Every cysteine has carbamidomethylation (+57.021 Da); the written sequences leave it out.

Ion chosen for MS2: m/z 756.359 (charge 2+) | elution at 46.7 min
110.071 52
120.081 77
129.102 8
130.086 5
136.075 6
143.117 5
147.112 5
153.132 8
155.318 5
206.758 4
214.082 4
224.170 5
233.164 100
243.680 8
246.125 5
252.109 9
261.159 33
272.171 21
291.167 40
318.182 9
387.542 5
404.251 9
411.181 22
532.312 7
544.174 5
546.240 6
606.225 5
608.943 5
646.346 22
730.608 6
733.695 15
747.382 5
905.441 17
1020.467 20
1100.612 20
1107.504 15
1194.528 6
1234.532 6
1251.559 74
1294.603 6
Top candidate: FLGSSDCVNQISGK, 99%
Elemental formula: C63H102N18O23S; Calculated monoisotopic mass: 1510.7086 Da; Intensity explained: 66%; Protein match: Oxysterol-binding protein-related protein 8 (OSBPL8, Q9BZF1); Protein's organism: Homo sapiens; Observed mass: 1510.703 Da
Fragment annotation: 120.081 = immonium F; 129.102 = y1-18; 130.086 = y1-17; 147.112 = y1; 233.164 = a2; 261.159 = b2; 291.167 = y3; 318.182 = b3; 404.251 = y4; 532.312 = y5; 646.346 = y6; 905.441 = y8; 1020.467 = y9; 1107.504 = y10; 1194.528 = y11; 1234.532 = y12-17; 1251.559 = y12

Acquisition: The sample under study is from Homo sapiens. Tandem mass spectra were obtained by HCD.